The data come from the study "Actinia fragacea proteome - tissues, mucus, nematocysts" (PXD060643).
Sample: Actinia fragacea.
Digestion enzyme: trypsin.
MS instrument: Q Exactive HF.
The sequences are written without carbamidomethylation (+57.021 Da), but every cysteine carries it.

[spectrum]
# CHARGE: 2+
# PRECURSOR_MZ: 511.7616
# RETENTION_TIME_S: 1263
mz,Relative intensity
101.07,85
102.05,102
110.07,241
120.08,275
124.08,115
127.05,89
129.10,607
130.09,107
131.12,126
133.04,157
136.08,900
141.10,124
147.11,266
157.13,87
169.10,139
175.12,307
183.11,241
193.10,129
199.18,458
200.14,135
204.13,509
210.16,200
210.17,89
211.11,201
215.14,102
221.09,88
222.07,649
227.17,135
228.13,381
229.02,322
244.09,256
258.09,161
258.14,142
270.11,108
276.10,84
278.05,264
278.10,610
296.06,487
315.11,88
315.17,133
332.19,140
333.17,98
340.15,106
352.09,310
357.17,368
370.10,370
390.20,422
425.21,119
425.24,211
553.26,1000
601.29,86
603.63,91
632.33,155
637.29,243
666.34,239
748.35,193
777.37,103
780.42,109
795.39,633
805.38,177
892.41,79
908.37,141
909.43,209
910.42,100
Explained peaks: Imm-E 102.05, y1-18 129.10, y1-17 130.09, Imm-Y 136.08, y1 147.11, a2 200.14, y2 204.13, b2-17 211.11, b2 228.13, int GEG 244.09, y3-18 315.17, y3 333.17, b3-17 340.15, b3 357.17, y4 390.20, y5 553.26, y6 666.34, y7-18 777.37, y7 795.39, y8-17 892.41, y8 909.43
Rank 1: LNEIYGEGK (confident, 99%)
Chemical formula: C45H71N11O16 | Bonds covered: 8 of 8 | Neutral mass: 1021.509 Da | Residues whose order the peaks leave open: none